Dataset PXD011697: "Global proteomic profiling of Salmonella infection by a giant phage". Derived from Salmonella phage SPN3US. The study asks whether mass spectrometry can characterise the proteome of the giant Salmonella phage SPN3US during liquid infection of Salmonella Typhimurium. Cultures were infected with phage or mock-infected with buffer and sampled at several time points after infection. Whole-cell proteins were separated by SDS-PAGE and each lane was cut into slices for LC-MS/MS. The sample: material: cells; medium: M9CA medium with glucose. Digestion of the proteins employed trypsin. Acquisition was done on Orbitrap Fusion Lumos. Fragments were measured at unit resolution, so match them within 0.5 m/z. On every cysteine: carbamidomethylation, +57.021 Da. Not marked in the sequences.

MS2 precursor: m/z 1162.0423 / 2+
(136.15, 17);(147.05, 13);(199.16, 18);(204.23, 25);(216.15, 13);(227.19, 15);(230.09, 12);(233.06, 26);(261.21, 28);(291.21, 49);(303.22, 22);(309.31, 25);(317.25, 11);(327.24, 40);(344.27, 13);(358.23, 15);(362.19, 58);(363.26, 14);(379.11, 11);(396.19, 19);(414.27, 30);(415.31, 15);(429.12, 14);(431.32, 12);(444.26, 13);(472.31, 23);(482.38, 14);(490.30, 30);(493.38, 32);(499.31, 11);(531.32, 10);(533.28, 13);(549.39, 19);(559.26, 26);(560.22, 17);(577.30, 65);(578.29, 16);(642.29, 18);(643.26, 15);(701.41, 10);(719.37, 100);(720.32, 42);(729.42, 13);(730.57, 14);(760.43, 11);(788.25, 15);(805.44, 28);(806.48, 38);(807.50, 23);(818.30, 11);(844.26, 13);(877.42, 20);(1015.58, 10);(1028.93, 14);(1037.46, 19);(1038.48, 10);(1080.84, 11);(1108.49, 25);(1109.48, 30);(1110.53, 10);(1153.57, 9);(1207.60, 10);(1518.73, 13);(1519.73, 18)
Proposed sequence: YPTQSPMPLTVACASPEMASGK, 99%
Elemental formula: C99H159N25O33S3 | Calculated mass: 2322.0694 Da | Share of listed intensity explained: 56% | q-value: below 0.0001 | Precursor neutral mass: 2322.070 Da | Order taken from the database: T3-Q4, P6-M7, P8-L9, P16-E17, M18-A19
Peak labels:
m/z 147.05: y1
m/z 204.23: y2
m/z 291.21: y3
m/z 493.38: y5
m/z 719.37: y7
m/z 806.48: y8
m/z 877.42: y9
m/z 1037.46: y10
m/z 1108.49: y11
m/z 1207.60: y12
m/z 1518.73: y15
m/z 1080.84: y21(2+)
m/z 261.21: b2
m/z 490.30: b4
m/z 577.30: b5
m/z 805.44: b7
m/z 1015.58: b9
m/z 701.41: y7-H2O
m/z 472.31: b4-H2O
m/z 559.26: b5-H2O
m/z 549.39: a5
m/z 344.27: y4-H2O or b3-H2O
m/z 362.19: b3 or y4
m/z 578.29: b5+i
m/z 720.32: y7+i
m/z 807.50: y8+i
m/z 1038.48: y10+i